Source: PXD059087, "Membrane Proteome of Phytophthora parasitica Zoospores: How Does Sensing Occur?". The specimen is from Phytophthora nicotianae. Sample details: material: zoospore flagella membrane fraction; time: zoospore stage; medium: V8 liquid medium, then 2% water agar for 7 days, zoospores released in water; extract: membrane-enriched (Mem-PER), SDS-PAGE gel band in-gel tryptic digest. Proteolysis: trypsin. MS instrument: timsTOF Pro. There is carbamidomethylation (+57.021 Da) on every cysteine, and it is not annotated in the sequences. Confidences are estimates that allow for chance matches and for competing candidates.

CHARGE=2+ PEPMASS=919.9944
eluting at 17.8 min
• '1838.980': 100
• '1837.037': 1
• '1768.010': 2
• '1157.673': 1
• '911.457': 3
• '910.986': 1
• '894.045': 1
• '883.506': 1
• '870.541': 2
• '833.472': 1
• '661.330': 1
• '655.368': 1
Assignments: 1838.980 -> precursor, 910.986 -> precursor-H2O²⁺, 661.330 -> y7
Best hit: TVTNVAHQTIIAGAESAR (low, 60%) / none of these (low, 40%)